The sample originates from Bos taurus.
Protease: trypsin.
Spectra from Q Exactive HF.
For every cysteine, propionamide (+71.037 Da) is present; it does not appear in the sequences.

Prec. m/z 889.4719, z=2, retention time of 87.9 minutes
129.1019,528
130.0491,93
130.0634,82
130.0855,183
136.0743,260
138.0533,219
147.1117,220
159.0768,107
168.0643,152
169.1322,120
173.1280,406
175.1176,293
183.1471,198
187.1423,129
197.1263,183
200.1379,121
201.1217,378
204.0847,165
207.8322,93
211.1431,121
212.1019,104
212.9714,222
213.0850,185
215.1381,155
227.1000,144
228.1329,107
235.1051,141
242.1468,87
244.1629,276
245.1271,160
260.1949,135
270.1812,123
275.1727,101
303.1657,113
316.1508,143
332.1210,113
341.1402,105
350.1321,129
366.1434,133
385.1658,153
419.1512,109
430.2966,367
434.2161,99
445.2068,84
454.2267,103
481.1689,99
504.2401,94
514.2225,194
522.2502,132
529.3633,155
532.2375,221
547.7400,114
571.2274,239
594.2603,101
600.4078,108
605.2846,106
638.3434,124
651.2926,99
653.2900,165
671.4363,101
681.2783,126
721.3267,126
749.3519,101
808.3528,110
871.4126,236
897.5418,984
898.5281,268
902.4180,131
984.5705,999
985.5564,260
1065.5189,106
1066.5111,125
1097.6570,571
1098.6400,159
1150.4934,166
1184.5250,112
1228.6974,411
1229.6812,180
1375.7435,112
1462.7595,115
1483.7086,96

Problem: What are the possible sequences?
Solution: SLDSFMLSPEAAVGLLK
Confidence: 0.99

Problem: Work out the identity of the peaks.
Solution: 129.1019 y1-18; 130.0855 y1-17; 147.1117 y1; 173.1280 a2; 201.1217 b2; 228.1329 internal AVG; 242.1468 internal AAV; 260.1949 y2; 270.1812 internal VGL; 316.1508 b3; 332.1210 internal DSF-18; 350.1321 internal DSF; 366.1434 internal SFM; 385.1658 b4-18; 430.2966 y4; 481.1689 internal DSFM; 529.3633 y5; 532.2375 b5-18; 600.4078 y6; 653.2900 a6; 671.4363 y7; 681.2783 b6; 897.5418 y9; 984.5705 y10; 1097.6570 y11; 1228.6974 y12; 1375.7435 y13; 1462.7595 y14

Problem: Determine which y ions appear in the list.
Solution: y1, y2, y4, y5, y6, y7, y9, y10, y11, y12, y13 and y14.

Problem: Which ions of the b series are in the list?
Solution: b2, b3 and b6.